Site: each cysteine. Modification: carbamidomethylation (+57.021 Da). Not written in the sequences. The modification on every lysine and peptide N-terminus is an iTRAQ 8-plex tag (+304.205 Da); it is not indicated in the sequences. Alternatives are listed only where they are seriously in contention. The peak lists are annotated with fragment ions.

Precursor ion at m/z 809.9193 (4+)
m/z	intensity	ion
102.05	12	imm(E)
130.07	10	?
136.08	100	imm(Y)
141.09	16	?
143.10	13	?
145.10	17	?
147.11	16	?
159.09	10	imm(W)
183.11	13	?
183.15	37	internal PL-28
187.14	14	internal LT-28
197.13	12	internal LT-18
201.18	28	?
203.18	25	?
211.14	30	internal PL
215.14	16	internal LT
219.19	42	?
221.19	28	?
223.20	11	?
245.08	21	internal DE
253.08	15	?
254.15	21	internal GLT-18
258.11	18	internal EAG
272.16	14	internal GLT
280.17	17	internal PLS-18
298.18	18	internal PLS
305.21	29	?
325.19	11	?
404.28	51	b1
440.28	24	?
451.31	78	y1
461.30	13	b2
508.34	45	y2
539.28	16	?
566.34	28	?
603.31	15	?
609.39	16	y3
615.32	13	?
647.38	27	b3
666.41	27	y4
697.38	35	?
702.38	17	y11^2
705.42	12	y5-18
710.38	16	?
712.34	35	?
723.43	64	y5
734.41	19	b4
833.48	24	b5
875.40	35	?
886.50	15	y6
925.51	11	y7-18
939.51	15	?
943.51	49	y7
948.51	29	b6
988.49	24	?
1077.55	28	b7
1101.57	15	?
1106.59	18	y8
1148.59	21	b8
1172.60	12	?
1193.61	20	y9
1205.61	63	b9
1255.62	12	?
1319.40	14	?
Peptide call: VGWSVDEAGLTLGEDPLSYGYGGTGK - firm, 99%
PTMs: only the fixed ones | Molecular formula: C131[13C]14H222N34[15N]2O47 | Precursor error: -0.5 ppm | Cleavages seen: 19 of 25 | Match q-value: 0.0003 | Protein match: Putative E1b-55kD-associated protein (C7M84_014819, A0A3R7SMF4) | Location: 429-454 | Order not fixed by the main ion series: L10-D15, P16-L17

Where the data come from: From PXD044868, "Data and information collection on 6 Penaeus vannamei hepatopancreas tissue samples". Sample origin: Penaeus vannamei. Sample conditions: material: hepatopancreas; treatment: white spot syndrome virus infection; time: 12 h post infection. Digestion was done with trypsin. Note that the instrument was Q Exactive HF.